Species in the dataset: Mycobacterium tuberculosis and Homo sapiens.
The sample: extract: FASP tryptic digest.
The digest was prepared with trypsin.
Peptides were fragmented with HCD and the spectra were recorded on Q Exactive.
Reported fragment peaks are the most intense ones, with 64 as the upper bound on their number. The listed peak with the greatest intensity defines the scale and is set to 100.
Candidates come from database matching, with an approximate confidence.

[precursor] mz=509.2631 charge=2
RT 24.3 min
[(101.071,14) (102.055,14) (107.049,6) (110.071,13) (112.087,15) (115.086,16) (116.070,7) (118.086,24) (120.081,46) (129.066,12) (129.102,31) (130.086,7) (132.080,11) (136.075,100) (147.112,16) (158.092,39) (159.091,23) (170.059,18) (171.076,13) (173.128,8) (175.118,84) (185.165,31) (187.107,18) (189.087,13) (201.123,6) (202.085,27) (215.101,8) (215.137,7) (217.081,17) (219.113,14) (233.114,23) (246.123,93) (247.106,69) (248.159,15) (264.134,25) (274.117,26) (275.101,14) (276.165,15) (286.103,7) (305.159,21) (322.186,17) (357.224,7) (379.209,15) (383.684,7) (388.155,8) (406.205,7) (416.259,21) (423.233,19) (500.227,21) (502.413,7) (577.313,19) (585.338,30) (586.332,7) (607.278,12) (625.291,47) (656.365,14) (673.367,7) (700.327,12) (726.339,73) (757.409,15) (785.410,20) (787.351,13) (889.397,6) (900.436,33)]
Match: ISRVEAEDV (confidence 80%)
Neutral mass: 1016.512 Da
Ions assigned: 900.436 b8, 585.338 b5, 118.086 y1, 233.114 y2, 785.410 b7, 112.087 R-17 immonium, 102.055 E immonium, 656.365 b6, 215.101 y2-18, 173.128 a2, 357.224 b3, 201.123 b2